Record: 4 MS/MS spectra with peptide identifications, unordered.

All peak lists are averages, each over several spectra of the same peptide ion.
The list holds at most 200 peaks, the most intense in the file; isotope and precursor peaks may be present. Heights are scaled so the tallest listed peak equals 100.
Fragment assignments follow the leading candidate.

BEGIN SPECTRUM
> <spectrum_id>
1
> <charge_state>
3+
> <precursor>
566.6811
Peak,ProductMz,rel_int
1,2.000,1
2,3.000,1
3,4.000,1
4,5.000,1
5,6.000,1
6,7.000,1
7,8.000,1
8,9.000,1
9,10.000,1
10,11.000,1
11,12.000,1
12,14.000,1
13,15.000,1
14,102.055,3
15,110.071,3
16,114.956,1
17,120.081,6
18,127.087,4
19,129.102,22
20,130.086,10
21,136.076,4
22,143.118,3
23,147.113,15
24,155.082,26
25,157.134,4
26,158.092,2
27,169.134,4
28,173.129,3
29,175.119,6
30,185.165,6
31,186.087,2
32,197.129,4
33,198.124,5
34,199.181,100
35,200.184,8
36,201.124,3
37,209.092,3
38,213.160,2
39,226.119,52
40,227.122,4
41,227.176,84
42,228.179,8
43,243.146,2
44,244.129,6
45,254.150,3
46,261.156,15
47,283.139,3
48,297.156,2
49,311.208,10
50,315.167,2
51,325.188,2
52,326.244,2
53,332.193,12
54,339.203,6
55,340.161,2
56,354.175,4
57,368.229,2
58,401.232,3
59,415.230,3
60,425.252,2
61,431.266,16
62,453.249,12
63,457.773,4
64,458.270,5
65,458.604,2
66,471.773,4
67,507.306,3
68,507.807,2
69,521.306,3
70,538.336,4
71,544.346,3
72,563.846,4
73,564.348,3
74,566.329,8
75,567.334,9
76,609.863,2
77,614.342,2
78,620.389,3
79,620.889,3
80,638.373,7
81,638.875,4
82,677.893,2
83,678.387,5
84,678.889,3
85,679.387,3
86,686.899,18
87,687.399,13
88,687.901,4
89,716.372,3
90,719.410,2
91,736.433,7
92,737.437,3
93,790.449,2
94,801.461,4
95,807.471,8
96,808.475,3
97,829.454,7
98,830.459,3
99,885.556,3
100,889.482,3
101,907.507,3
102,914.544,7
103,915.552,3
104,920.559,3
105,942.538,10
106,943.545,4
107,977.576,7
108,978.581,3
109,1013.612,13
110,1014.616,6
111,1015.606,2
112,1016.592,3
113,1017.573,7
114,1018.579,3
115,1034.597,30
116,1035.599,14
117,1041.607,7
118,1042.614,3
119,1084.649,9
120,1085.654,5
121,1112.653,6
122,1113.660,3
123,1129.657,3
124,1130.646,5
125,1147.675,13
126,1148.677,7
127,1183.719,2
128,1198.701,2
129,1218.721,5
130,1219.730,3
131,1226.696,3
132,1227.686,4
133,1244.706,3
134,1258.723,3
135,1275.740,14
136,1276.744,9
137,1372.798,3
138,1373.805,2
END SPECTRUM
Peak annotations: y2 +NK-[+21.9819] (283.139); y3 +A (354.175); y4 +V (453.249); y7 +GLL (736.433); y8 +A (807.471); y9 +L (920.559); y10 +G (977.576); y11 +G (1034.597); y12 +L (1147.675); y13 +A (1218.721); y13²⁺ (609.863); y14 +G (1275.740); y14²⁺ (638.373); y15 +P (1372.798); y15²⁺ (686.899); y15³⁺ (458.270); b2 +LL (227.176); b3 +V (326.244); y7-NH3 (719.410); y8-NH3 (790.449); y11-NH3 (1017.573); y12-NH3 (1130.646); y14-NH3 (1258.723); y15-NH3²⁺ (678.387); a2 (199.181); internal PG-CO (127.087); internal PG (155.082); internal AN-CO (158.092); internal VP-CO (169.134); internal LV-CO (185.165); internal AN (186.087); internal VP (197.129); internal LV (213.160); internal PGA (226.119); internal VPG (254.150); internal VPGA (325.188); internal PGAL (339.203); a2 M+1 (200.184); internal PGA M+1 (227.122); b2 M+1 (228.179); y15³⁺ M+1 (458.604); y14²⁺ M+1 (638.875); y15-NH3²⁺ M+1 (678.889); y15-NH3²⁺ M+2 (679.387); y15²⁺ M+1 (687.399); y15²⁺ M+2 (687.901); y7 M+1 (737.437); y8 M+1 (808.475); y10 M+1 (978.581); y11-NH3 M+1 (1018.579); y11 M+1 (1035.599); y12 M+1 (1148.677); y13 M+1 (1219.730); y14 M+1 (1276.744); y15 M+1 (1373.805)
Hits:
* LLVPGALGGLAGLLVANK and a sodium ion in place of a proton (+21.982 Da), position not fixed by the fragments (99%)

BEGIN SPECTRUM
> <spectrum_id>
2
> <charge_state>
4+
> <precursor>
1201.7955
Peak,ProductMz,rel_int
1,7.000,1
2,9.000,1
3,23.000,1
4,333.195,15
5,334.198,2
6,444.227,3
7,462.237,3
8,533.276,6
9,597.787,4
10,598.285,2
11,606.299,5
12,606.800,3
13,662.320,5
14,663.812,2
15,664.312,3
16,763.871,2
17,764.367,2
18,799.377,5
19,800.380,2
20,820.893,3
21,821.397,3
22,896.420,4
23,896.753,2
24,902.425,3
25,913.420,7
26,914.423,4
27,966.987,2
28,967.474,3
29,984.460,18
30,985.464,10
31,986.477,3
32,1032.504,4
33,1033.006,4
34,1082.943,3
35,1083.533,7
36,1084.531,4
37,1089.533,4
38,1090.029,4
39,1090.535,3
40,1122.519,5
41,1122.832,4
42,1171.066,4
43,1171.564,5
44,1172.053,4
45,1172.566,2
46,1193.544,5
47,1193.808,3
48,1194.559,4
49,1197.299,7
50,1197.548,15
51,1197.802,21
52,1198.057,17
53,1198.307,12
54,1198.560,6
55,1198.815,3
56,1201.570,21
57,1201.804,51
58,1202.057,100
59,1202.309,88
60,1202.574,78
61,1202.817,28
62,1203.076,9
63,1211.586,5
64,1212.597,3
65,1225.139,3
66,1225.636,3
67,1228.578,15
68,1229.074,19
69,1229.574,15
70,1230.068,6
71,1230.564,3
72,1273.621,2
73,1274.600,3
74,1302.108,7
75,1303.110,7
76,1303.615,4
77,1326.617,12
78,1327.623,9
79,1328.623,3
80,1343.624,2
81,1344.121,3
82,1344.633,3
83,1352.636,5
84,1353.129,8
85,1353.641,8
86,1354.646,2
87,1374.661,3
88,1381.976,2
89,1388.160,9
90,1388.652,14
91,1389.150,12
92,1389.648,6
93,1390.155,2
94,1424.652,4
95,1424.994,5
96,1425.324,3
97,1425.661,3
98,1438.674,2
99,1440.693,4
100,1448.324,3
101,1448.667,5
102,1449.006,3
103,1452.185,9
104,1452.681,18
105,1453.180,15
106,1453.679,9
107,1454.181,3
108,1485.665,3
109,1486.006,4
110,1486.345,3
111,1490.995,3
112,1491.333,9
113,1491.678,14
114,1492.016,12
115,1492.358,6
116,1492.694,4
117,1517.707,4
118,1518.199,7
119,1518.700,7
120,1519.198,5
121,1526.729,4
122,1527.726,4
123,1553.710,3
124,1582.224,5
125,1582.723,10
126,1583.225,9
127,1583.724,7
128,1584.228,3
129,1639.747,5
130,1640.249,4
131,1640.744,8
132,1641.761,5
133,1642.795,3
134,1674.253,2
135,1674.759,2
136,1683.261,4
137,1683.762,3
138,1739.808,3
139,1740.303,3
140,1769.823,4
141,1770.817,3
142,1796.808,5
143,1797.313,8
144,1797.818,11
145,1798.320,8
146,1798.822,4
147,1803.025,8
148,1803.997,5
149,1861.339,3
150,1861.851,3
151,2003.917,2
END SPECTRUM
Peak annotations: y2 +WK (333.195); y3 +E (462.237); y4 +A (533.276); y5 +E (662.320); y6 +H (799.377); y7 +N (913.420); y8 +A (984.460); y9 +V (1083.533); y10 +Q (1211.586); y10²⁺ (606.299); y11 +D (1326.617); y11²⁺ (663.812); y13 +SL (1526.729); y13²⁺ (763.871); b11 (1273.621); b16²⁺ (966.987); b17²⁺ +M (1032.504); b18²⁺ +N (1089.533); b19²⁺ +Y (1171.066); b20²⁺ +D (1228.578); b21²⁺ +F (1302.108); b22²⁺ +T (1352.636); b23²⁺ +A (1388.160); b24²⁺ +Q (1452.185); b25²⁺ +M (1517.707); b26²⁺ +E (1582.224); b27²⁺ +N[+0.9840] (1639.747); b28²⁺ +S (1683.261); b28³⁺ (1122.519); b29²⁺ +L (1739.808); b31²⁺ +DQ (1861.339); b36³⁺ (1424.652); b37³⁺ +A (1448.324); y3-H2O (444.227); y10-NH3²⁺ (597.787); b22-H2O²⁺ (1343.624); b28-H2O²⁺ (1674.253); precursor-H2O⁴⁺ (1197.299); precursor-NH3⁴⁺ (1197.548); precursor⁴⁺ (1201.804); y2 M+1 (334.198); y10-NH3²⁺ M+1 (598.285); y10²⁺ M+1 (606.800); y11²⁺ M+1 (664.312); y13²⁺ M+1 (764.367); y6 M+1 (800.380); y7 M+1 (914.423); b16²⁺ M+1 (967.474); y8 M+1 (985.464); y8 M+2 (986.477); b17²⁺ M+1 (1033.006); y9 M+1 (1084.531); b18²⁺ M+1 (1090.029); b18²⁺ M+2 (1090.535); b19²⁺ M+1 (1171.564); b19²⁺ M+2 (1172.053); b19²⁺ M+3 (1172.566); precursor-NH3⁴⁺ M+1 (1197.802); precursor-NH3⁴⁺ M+2 (1198.057); precursor-NH3⁴⁺ M+3 (1198.307); precursor⁴⁺ M+1 (1202.057); precursor⁴⁺ M+2 (1202.309); precursor⁴⁺ M+3 (1202.574); y10 M+1 (1212.597); b20²⁺ M+1 (1229.074); b20²⁺ M+2 (1229.574); b20²⁺ M+3 (1230.068); y11 M+1 (1327.623); y11 M+2 (1328.623); b22-H2O²⁺ M+1 (1344.121); b22-H2O²⁺ M+2 (1344.633); b22²⁺ M+1 (1353.129); b22²⁺ M+2 (1353.641); b23²⁺ M+1 (1388.652); b23²⁺ M+2 (1389.150); b23²⁺ M+3 (1389.648); b36³⁺ M+1 (1424.994); b36³⁺ M+2 (1425.324); b36³⁺ M+3 (1425.661); b37³⁺ M+1 (1448.667); b37³⁺ M+2 (1449.006); b24²⁺ M+1 (1452.681); b24²⁺ M+2 (1453.180); b24²⁺ M+3 (1453.679); b25²⁺ M+1 (1518.199); b25²⁺ M+2 (1518.700); b25²⁺ M+3 (1519.198); y13 M+1 (1527.726); b26²⁺ M+1 (1582.723); b26²⁺ M+2 (1583.225); b26²⁺ M+3 (1583.724); b27²⁺ M+1 (1640.249); b27²⁺ M+2 (1640.744); b28-H2O²⁺ M+1 (1674.759); b28²⁺ M+1 (1683.762); b29²⁺ M+1 (1740.303); b31²⁺ M+1 (1861.851)
Hits:
* MGEIVTDRLEENFRELMNYDFTAQMEN[+0.9840]SLDQVANHEAEWK (99%)
PTMs: deamidation on N27 | Explained intensity: 77% | Backbone bonds with an ion: 24 of 39

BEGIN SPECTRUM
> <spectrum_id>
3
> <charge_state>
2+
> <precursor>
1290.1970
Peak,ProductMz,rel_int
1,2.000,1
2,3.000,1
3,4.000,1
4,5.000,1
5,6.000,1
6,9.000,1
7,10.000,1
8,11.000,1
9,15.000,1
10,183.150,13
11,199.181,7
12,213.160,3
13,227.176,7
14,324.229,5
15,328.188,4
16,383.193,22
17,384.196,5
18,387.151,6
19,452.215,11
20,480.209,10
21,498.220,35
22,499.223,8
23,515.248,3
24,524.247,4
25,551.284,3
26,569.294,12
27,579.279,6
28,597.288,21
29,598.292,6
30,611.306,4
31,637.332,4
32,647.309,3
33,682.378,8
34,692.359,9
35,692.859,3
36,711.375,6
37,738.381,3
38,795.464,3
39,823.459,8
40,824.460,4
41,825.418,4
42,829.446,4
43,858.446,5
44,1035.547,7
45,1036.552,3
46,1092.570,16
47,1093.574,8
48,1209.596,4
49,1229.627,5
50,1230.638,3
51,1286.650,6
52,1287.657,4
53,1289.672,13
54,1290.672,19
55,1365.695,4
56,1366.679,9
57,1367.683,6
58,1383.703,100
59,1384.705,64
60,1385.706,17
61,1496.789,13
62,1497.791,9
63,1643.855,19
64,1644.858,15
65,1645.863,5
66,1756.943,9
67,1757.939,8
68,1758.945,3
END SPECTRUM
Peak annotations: y4 (524.247); y5 +L (637.332); y6 +T (738.381); y7 +S (825.418); y9 +PL (1035.547); y10 +G (1092.570); y11 +H (1229.627); y12 +G (1286.650); y13 +P (1383.703); y13²⁺ (692.359); y14 +I (1496.789); y15 +F (1643.855); y16 +I (1756.943); b2 +LL (227.176); b3 +P (324.229); b8 (823.459); y13-H2O (1365.695); y13-NH3 (1366.679); a2 (199.181); a8 (795.464); internal VI (213.160); internal DVI (328.188); internal PLGD (383.193); internal GDDV (387.151); internal PLGDD (498.220); internal PLGDDV (597.288); internal PLGD M+1 (384.196); internal PLGDD M+1 (499.223); internal PLGDDV M+1 (598.292); y13²⁺ M+1 (692.859); b8 M+1 (824.460); y9 M+1 (1036.552); y10 M+1 (1093.574); y11 M+1 (1230.638); y12 M+1 (1287.657); y13-NH3 M+1 (1367.683); y13 M+1 (1384.705); y13 M+2 (1385.706); y14 M+1 (1497.791); y15 M+1 (1644.858); y15 M+2 (1645.863); y16 M+1 (1757.939); y16 M+2 (1758.945)
Hits:
* LLPLGDDVIFIPGHGPLSTLGYER (99%)
PTMs: none | Explained intensity: 80% | Backbone bonds with an ion: 14 of 23

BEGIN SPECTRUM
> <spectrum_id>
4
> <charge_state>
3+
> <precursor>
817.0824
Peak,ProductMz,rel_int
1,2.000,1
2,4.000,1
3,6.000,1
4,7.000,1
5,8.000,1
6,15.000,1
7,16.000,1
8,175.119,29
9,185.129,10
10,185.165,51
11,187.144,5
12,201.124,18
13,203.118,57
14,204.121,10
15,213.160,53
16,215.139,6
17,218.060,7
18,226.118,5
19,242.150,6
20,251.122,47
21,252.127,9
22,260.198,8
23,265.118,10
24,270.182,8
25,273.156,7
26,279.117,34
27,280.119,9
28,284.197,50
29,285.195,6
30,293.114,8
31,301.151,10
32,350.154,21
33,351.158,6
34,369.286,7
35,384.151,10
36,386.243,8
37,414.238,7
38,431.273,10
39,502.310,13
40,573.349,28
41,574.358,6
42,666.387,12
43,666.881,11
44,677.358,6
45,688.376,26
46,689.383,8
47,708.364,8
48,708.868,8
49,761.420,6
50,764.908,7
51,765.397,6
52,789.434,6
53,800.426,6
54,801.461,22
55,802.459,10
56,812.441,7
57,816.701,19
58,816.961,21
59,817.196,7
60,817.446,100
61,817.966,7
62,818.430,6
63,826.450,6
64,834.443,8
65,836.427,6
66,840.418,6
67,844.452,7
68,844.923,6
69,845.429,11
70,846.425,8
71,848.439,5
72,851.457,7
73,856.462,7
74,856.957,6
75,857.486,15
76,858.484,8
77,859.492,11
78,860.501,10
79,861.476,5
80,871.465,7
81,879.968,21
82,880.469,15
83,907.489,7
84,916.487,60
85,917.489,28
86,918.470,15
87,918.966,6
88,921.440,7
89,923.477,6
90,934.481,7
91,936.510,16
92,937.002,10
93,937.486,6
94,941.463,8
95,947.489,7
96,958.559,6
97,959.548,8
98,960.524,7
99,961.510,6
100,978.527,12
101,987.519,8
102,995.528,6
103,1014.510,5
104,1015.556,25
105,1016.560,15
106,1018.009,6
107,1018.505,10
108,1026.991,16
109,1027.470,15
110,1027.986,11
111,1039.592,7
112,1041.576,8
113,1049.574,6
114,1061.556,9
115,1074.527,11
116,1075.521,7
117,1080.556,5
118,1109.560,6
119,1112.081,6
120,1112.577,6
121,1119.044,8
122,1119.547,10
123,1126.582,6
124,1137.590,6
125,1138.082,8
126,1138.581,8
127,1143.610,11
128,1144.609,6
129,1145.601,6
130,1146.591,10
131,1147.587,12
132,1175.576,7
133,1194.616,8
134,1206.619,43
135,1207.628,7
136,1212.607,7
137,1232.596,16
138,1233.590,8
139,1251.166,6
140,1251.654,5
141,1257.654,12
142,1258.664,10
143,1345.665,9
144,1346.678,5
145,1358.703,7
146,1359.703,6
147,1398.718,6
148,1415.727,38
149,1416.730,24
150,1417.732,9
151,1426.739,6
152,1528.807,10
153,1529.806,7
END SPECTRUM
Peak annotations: y4 (431.273); y5 +A (502.310); y6 +A (573.349); y7 +D (688.376); y8 +L (801.461); y9 +D (916.487); y10 +V (1015.556); y11 +Q (1143.610); y12 +N (1257.654); y13 +T (1358.703); y14 +G (1415.727); y14²⁺ (708.364); y15 +I (1528.807); y15²⁺ (764.908); y16²⁺ +C[+57.0215] (844.923); y17²⁺ +F (918.470); y19²⁺ +GC[+57.0215] (1026.991); y21²⁺ +AI (1119.044); b2 +LV (213.160); b3 +A (284.197); b8 (921.440); b21²⁺ (1109.560); y11-NH3 (1126.582); y20-H2O²⁺ (1074.527); a2 (185.165); internal AI (185.129); internal GC[+57.0215] (218.060); internal AIG (242.150); b3 M+1 (285.195); y6 M+1 (574.358); y7 M+1 (689.383); y14²⁺ M+1 (708.868); y15²⁺ M+1 (765.397); y8 M+1 (802.459); y16²⁺ M+1 (845.429); y9 M+1 (917.489); y17²⁺ M+1 (918.966); y10 M+1 (1016.560); y21²⁺ M+1 (1119.547); y11 M+1 (1144.609); y11 M+2 (1145.601); y12 M+1 (1258.664); y13 M+1 (1359.703); y14 M+1 (1416.730); y14 M+2 (1417.732); y15 M+1 (1529.806)
Hits:
* LVAIGC[+57.0215]FC[+57.0215]IGTNQVDLDAAAKRG (99%)
PTMs: carbamidomethylation on C6 and carbamidomethylation on C8 | Explained intensity: 39% | Backbone bonds with an ion: 18 of 22

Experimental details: Organism(s): Escherichia coli. Peptides were fragmented with HCD.